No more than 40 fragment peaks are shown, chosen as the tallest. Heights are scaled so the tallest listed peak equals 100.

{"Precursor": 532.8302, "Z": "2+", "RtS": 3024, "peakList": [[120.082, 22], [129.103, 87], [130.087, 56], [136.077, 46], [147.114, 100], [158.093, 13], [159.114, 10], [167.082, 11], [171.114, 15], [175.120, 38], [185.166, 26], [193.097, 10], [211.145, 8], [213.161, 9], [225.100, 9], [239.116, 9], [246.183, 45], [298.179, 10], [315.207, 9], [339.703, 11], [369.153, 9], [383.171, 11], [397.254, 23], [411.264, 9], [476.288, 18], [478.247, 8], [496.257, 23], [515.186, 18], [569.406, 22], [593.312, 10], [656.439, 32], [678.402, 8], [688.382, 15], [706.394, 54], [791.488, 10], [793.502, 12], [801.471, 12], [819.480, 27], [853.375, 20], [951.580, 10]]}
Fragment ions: 147.11 = y1 +K; 246.18 = y2 +V; 569.41 = y5 +PLI; 656.44 = y6 +S; 793.50 = y7 +H; 397.25 = y7++; 476.29 = y9++ +GT; 171.11 = b2 +IG; 496.26 = b5 +THS; 593.31 = b6 +P; 706.39 = b7 +L; 819.48 = b8 +I; 129.10 = y1-H2O; 130.09 = y1-NH3; 478.25 = b5-H2O; 688.38 = b7-H2O; 801.47 = b8-H2O; 678.40 = a7; 791.49 = a8; 185.17 = int IV-CO; 211.15 = int PL; 213.16 = int IV; 225.10 = int HS; 239.12 = int TH; 298.18 = int SPL; 383.17 = int GTHS; 411.26 = int SPLI
Interpretation: IGTHSPLIVK
Confidence: 99%
Modified residues: none; Elemental formula: C49H85N13O13; Monoisotopic mass: 1063.6390 Da; Bond coverage: 9 of 9; Precursor neutral mass: 1063.646 Da

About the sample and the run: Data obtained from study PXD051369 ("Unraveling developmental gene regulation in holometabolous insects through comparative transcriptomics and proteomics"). This sample is of Bombyx mori origin. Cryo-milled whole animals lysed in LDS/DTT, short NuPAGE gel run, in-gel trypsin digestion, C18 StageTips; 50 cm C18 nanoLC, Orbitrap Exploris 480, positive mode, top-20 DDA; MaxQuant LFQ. Conditions of this sample: material: whole animal; time: egg, freshly laid (white); stage: egg. Protease used: trypsin. Instrument: Orbitrap Exploris 480, HCD.